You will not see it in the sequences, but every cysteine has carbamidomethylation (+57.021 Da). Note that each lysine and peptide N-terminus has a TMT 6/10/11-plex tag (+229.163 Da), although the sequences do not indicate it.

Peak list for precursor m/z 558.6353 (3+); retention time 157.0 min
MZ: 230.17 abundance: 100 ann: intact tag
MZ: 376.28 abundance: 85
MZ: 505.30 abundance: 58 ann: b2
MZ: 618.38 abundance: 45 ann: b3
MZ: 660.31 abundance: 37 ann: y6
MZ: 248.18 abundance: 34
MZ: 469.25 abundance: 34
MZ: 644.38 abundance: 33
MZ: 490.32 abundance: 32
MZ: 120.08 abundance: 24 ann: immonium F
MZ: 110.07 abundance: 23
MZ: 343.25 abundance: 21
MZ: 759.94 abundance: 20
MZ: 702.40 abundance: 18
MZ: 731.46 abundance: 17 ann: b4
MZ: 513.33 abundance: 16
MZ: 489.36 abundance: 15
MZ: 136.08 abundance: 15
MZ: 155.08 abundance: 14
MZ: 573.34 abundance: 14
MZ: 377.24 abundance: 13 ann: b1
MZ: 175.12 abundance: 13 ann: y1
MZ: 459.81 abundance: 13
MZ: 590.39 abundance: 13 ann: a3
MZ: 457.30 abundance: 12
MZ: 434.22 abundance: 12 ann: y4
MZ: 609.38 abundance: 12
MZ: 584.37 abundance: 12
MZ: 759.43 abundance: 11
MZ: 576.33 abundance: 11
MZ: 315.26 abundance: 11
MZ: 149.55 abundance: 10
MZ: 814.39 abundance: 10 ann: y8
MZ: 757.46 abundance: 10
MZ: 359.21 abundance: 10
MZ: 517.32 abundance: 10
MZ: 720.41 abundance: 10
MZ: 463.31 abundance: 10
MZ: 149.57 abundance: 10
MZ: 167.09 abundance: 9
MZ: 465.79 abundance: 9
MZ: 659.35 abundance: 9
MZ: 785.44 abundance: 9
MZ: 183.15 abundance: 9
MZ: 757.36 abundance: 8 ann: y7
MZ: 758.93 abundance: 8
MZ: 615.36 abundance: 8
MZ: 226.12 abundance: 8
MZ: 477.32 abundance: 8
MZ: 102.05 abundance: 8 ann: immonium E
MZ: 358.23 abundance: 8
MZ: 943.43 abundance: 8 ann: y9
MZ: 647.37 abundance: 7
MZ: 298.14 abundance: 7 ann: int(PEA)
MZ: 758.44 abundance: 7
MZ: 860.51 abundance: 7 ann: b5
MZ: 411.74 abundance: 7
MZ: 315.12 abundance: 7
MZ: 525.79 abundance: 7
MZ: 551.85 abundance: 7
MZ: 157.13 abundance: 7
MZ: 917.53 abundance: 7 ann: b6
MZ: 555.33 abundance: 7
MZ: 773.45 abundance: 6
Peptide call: FQLLEGPPEAMGR
Confidence: 99%
Mods: only the fixed ones; Share of listed intensity explained: 37%; Bonds covered: 9 of 12; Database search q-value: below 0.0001

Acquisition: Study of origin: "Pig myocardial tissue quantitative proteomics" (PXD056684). The analysed material came from Sus scrofa domesticus. The sample: strain: Large White; material: myocardial tissue. Enzyme: trypsin. How were the spectra acquired? On Orbitrap Fusion, using HCD.